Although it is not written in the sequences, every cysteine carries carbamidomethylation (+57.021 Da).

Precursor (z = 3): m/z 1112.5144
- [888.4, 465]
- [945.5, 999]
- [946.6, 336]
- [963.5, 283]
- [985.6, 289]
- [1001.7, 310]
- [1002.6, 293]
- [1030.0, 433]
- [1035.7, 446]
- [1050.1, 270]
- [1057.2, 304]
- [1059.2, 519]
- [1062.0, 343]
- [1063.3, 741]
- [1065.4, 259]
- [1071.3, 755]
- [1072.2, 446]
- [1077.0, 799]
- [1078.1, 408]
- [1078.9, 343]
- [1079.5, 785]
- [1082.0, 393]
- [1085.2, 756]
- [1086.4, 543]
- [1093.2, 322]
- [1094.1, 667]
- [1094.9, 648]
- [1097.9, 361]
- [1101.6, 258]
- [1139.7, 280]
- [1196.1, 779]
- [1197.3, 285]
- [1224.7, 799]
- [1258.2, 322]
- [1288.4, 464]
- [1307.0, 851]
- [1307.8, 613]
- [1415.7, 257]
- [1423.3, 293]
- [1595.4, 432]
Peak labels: 888.4 = y7 | 945.5 = y8 | 946.6 = y8 iso1 | 1001.7 = y18^2+ | 1065.4 = a9 | 1082.0 = b19^2+ | 1139.7 = b20^2+ | 1196.1 = b21^2+ | 1224.7 = b22^2+ | 1288.4 = y11 | 1423.3 = b25^2+ | 1595.4 = b28^2+
First choice: VGEEERDDYQLIDGVTDIDDLGPWNCALK (good)
Molecular formula: C143H219N37O53S; Calculated mass: 3334.5300 Da; Error: -2.6 ppm; Intensity explained: 30%; Bond coverage: 8 of 28; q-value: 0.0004; Stretches of unproven order: V1-L11, I12-I18, P23-N25, C26-L28

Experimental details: Proteolysis: trypsin. Fragmentation: CID. The fragment scans are low resolution (about ±0.5 m/z).